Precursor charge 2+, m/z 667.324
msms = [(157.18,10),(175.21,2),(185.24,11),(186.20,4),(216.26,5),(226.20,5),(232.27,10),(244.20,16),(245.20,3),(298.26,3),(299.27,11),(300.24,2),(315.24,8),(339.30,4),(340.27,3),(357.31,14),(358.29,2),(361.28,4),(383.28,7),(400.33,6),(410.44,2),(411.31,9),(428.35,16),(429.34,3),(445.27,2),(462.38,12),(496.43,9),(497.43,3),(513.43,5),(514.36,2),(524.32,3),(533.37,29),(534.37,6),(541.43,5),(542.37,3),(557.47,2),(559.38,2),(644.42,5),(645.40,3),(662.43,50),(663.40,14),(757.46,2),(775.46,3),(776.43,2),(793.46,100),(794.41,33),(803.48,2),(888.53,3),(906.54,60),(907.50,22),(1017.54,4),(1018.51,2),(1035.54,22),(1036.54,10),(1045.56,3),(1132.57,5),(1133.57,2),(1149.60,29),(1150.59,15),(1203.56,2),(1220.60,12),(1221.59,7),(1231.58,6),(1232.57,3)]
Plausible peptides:
1. LANELMEATEGR [high, 99%]
PTMs: none | Molecular formula: C54H92N16O21S | Monoisotopic mass: 1332.6344 Da | Matched intensity: 82% | Cleavages seen: 11 of 11 | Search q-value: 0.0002 | Measured neutral mass: 1332.633 Da
Fragment annotation: 157.18 (y(1)-H2O or a(2)), 175.21 (y(1)), 185.24 (b(2)), 232.27 (y(2)), 299.27 (b(3)), 361.28 (y(3)), 400.33 (a(4)), 410.44 (b(4)-H2O), 411.31 (b(4)-NH3), 428.35 (b(4)), 429.34 (b(4) isotope), 445.27 (y(4)-NH3), 462.38 (y(4)), 513.43 (a(5)), 524.32 (b(5)-NH3), 533.37 (y(5)), 534.37 (y(5) isotope), 541.43 (b(5)), 662.43 (y(6)), 663.40 (y(6) isotope), 775.46 (y(7)-H2O), 793.46 (y(7)), 794.41 (y(7) isotope), 888.53 (y(8)-H2O), 906.54 (y(8)), 907.50 (y(8) isotope), 1017.54 (y(9)-H2O), 1035.54 (y(9)), 1036.54 (y(9) isotope), 1132.57 (y(10)-NH3), 1133.57 (y(10)-NH3 isotope), 1149.60 (y(10)), 1150.59 (y(10) isotope), 1203.56 (y(11)-NH3), 1220.60 (y(11)), 1221.59 (y(11) isotope)

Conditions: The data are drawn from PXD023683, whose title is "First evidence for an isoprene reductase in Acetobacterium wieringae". Sample details: organism: enrichment culture (Acetobacterium wieringae and Comamonas sp.); material: cells; medium: H2/bicarbonate minimal medium; treatment: no isoprene; time: 10 days. The protein sample was treated with trypsin for digestion. Instrument and fragmentation method: Orbitrap Fusion Lumos, HCD. Fragment tolerance: 0.5 m/z.